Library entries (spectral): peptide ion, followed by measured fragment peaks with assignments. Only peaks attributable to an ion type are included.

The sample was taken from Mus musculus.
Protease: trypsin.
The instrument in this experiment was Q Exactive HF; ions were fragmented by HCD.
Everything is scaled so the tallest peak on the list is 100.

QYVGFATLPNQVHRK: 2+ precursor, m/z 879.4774
129.103 / 19 "y1-H2O"
130.086 / 15 "y1-NH3"
147.113 / 34 "y1"
264.134 / 30 "a2"
274.120 / 11 "b2-H2O"
292.130 / 36 "b2"
303.215 / 10 "y2"
374.176 / 12 "b3-NH3"
391.198 / 16 "b3"
431.192 / 24 "b4-NH3"
440.270 / 13 "y3"
578.263 / 17 "b5-NH3"
649.305 / 10 "b6-NH3"
684.389 / 16 "y12 2+"
733.918 / 19 "y13 2+"
861.471 / 18 "y7-NH3"
862.457 / 20 "b8-H2O"
870.472 / 64 "parent-H2O 2+"
870.968 / 100 "parent-NH3 2+"
991.583 / 28 "y8"
1092.631 / 44 "y9"
1163.672 / 54 "y10"
1310.741 / 17 "y11"
1367.758 / 56 "y12"
1466.819 / 23 "y13"
Confidence in the match: almost certain